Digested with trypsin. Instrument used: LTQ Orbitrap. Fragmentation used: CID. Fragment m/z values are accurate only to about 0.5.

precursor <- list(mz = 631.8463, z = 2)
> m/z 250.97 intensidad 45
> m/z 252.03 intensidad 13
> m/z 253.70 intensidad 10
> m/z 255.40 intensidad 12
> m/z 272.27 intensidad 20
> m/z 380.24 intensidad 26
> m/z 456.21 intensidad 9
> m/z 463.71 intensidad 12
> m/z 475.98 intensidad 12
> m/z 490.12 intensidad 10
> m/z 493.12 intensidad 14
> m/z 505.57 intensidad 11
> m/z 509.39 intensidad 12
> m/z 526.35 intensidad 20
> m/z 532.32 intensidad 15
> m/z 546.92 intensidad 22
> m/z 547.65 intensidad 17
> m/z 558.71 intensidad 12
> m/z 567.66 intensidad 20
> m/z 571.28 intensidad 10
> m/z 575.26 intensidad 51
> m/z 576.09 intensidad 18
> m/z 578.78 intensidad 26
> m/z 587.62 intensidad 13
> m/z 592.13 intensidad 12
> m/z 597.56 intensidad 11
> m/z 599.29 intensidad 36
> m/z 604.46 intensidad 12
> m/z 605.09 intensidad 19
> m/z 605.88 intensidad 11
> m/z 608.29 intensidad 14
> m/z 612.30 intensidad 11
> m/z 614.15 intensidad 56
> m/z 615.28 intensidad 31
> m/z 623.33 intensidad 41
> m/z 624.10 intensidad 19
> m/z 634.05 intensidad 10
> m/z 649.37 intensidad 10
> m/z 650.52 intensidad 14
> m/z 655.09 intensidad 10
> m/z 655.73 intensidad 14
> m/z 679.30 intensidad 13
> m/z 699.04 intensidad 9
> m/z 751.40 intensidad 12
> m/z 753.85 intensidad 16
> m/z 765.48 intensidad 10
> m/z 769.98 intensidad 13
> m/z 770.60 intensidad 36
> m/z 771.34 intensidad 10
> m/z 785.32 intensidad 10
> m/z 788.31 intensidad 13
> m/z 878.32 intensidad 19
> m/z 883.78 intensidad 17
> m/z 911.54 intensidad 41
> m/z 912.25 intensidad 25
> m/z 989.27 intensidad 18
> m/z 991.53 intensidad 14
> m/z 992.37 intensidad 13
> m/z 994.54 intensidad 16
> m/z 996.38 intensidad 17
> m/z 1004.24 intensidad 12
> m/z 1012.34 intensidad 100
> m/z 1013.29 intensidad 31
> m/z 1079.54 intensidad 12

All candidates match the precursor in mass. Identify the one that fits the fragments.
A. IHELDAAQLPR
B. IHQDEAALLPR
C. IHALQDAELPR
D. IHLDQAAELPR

Selected: A, IHELDAAQLPR. Counting the matched b and y ions gives 13 for A, 8 for B, 6 for C and 6 for D.

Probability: 0.99
Explained peaks:
* 272.27 = y2
* 770.60 = y7
* 1012.34 = y9
* 575.26 = y10++
* 250.97 = b2
* 380.24 = b3
* 493.12 = b4
* 608.29 = b5
* 679.30 = b6
* 878.32 = b8
* 991.53 = b9
* 994.54 = y9-H2O
* 1013.29 = y9 13C